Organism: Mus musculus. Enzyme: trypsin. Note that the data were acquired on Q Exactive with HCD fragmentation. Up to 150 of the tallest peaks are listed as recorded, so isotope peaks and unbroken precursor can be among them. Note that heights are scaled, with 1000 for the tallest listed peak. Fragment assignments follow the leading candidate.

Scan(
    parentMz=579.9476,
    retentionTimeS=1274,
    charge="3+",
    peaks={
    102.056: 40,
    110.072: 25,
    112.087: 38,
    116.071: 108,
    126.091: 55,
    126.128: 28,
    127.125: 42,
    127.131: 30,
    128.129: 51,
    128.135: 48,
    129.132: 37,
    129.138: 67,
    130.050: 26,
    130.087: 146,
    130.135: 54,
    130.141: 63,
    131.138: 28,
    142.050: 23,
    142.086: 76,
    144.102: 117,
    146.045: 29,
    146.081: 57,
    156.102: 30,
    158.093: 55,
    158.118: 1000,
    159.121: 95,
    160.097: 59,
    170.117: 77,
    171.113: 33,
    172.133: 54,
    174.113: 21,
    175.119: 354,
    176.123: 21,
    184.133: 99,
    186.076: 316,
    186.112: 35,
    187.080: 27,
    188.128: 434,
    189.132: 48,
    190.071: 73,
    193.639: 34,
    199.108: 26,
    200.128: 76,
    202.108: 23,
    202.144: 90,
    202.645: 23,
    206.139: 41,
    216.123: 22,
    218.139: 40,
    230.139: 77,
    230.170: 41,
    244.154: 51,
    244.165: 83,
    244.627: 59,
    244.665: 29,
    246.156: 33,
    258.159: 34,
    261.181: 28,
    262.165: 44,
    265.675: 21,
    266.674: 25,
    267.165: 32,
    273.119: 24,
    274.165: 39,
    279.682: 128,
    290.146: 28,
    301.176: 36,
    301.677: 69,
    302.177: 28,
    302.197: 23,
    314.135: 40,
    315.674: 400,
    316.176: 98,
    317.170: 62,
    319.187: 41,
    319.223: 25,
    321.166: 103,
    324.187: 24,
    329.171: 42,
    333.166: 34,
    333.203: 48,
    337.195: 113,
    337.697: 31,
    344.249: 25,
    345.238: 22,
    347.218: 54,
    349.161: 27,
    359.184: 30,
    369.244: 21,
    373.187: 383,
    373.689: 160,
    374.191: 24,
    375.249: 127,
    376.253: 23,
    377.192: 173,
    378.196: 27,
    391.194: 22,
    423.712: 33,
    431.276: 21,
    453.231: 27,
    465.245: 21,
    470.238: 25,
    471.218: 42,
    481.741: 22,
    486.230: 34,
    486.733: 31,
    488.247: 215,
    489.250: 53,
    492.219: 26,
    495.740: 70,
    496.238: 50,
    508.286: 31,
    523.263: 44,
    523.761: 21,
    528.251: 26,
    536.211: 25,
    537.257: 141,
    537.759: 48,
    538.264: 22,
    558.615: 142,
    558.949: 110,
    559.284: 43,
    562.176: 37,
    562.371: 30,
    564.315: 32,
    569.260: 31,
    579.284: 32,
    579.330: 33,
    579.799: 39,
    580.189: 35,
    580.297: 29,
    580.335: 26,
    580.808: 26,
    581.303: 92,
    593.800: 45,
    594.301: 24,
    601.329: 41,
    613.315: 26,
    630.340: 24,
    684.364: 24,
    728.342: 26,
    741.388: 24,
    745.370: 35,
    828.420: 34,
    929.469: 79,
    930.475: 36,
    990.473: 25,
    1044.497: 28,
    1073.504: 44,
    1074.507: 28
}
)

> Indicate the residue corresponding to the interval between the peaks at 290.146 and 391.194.
Subtraction gives 101.048, which matches the residue mass of threonine (T) (101.048).

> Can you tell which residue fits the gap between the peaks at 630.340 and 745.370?
Observed 115.030, residue mass 115.027, matched to aspartate (D).

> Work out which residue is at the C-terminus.
Arginine, R.

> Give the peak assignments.
175.119 [y1] | 290.146 [y2] | 391.194 [y3] | 488.247 [y4] | 244.627 [y4^2] | 601.329 [y5] | 193.639 [b1^2] | 258.159 [b2^2] | 630.340 [b3] | 315.674 [b3^2] | 745.370 [b4] | 373.187 [b4^2] | 423.712 [b5^2] | 990.473 [b7] | 495.740 [b7^2] | 569.260 [b8^2] | 158.093 [y1-17] | 273.119 [y2-17] | 470.238 [y4-18] | 471.218 [y4-17] | 684.364 [y6-64] | 741.388 [y7-64] | 828.420 [y8-64] | 929.469 [y9-64] | 1044.497 [y10-64] | 613.315 [b3-17] | 728.342 [b4-17] | 1073.504 [b8-64] | 558.615 [parent-64^3] | 314.135 [int PTD] | 102.056 [immonium E] | 112.087 [immonium R-17] | 230.170 [whole tag] | 126.128 [tag reporter] | 127.125 [tag reporter] | 127.131 [tag reporter] | 128.129 [tag reporter] | 128.135 [tag reporter] | 129.132 [tag reporter] | 129.138 [tag reporter] | 130.135 [tag reporter] | 130.141 [tag reporter] | 131.138 [tag reporter] | 176.123 [y1 iso1] | 316.176 [b3^2 iso1] | 373.689 [b4^2 iso1] | 374.191 [b4^2 iso2] | 489.250 [y4 iso1] | 496.238 [b7^2 iso1] | 558.949 [parent-64^3 iso1] | 559.284 [parent-64^3 iso2] | 930.475 [y9-64 iso1] | 1074.507 [b8-64 iso1]

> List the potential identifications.
(tmt)-REDDTSGM(ox)LPTDR (99%)

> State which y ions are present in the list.
y1, y2, y3, y4 and y5.

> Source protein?
LIM domain only 7 (Lmo7, A0AAQ4VMW3), residues 1443 to 1455.